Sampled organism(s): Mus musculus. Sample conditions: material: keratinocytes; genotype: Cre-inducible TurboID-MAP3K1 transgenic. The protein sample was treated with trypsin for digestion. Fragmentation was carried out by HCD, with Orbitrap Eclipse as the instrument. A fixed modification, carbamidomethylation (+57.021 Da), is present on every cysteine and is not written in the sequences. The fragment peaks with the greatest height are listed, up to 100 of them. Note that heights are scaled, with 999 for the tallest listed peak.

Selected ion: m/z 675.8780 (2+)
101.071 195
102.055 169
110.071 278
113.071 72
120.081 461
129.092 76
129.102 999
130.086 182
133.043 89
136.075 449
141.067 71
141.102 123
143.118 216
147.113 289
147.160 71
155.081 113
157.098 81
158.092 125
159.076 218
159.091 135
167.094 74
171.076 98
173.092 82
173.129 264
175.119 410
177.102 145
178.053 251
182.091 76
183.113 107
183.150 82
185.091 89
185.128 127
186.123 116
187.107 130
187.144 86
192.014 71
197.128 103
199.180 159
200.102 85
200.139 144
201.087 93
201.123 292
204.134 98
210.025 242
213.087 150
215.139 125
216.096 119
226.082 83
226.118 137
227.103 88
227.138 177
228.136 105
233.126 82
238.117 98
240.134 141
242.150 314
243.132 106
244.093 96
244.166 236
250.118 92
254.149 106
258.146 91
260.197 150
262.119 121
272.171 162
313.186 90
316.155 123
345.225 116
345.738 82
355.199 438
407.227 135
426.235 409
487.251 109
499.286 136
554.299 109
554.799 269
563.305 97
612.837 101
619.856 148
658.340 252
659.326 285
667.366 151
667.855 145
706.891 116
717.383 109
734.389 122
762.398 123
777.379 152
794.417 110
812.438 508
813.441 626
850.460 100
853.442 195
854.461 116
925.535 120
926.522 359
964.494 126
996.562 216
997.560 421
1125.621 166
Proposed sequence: (+42.01)-ALQALHSSGVGLR
Match confidence: 99%
Other candidates: nothing close
Modified residues: acetylation on the N-terminus; Formula: C58H99N19O18; Theoretical neutral mass: 1349.7415 Da; Precursor mass error: -0.1 ppm; Intensity explained: 18%; Protein match: Phosphatidate cytidylyltransferase, mitochondrial (Tamm41, Q3TUH1); Protein positions: 2-14; Protein's organism: Mus musculus; Neutral mass: 1349.741 Da; Residues whose order the peaks leave open: A1-L2, H6-V10, G11-L12
Fragment matches:
mz,ion
101.071,immonium Q
110.071,immonium H
158.092,y1-NH3+
175.119,y1+
227.138,b2+
345.225,y3+
355.199,b3+
426.235,b4+
554.299,y11-NH3++
667.366,p-NH3++
812.438,y8+
996.562,y10+